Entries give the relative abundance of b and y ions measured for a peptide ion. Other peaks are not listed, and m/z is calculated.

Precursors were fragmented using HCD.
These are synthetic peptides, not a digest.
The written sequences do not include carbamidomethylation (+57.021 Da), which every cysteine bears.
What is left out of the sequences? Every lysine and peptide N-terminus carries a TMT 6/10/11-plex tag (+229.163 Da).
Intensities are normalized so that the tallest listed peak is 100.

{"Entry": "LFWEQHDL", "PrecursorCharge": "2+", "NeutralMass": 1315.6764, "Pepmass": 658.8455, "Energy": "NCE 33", "peak_mz": [132.102, 247.129, 343.254, 384.188, 490.323, 512.246, 535.785, 593.298, 676.402, 805.445, 827.368, 933.503, 974.437, 1070.562], "i": [1, 5, 19, 48, 26, 5, 28, 100, 31, 67, 2, 88, 2, 2], "ion": ["y1", "y2", "b1", "y3", "b2", "y4", "b6^2", "b7^2", "b3", "b4", "y6", "b5", "y7", "b6"]}

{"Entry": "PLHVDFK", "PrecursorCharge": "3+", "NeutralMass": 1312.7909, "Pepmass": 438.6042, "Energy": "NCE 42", "peak_mz": [289.187, 327.223, 376.276, 396.234, 440.307, 523.344, 577.366, 638.371, 737.440], "i": [11, 5, 22, 5, 100, 29, 14, 19, 5], "ion": ["b3^2", "b1", "y1", "b5^2", "b2", "y2", "b3", "y3", "y4"]}

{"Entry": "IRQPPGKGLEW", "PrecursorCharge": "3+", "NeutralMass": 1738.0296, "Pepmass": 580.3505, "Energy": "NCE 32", "peak_mz": [205.097, 250.181, 314.211, 334.140, 343.254, 362.737, 411.263, 439.774, 499.355, 508.292, 556.819, 618.403, 620.848, 627.414, 646.914, 698.899, 703.456, 767.977, 861.503, 878.541, 918.525, 1015.577, 1112.630], "i": [29, 47, 100, 6, 9, 15, 9, 6, 32, 12, 85, 9, 3, 24, 18, 38, 29, 56, 9, 6, 24, 41, 68], "ion": ["y1", "b2^2", "b3^2", "y2", "b1", "b4^2", "b5^2", "b6^2", "b2", "y7^2", "y8^2", "b7^2", "y9^2", "b3", "b8^2", "y10^2", "b9^2", "b10^2", "y5", "b6", "y6", "y7", "y8"]}

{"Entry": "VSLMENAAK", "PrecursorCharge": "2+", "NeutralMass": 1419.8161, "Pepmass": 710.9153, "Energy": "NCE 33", "peak_mz": [329.239, 376.276, 416.271, 447.313, 518.350, 529.355, 632.393, 660.395, 761.435, 789.438, 892.476, 903.481, 974.518, 1045.555, 1092.592], "i": [100, 100, 60, 40, 60, 40, 40, 40, 40, 40, 40, 20, 20, 20, 60], "ion": ["b1", "y1", "b2", "y2", "y3", "b3", "y4", "b4", "y5", "b5", "y6", "b6", "b7", "b8", "y8"]}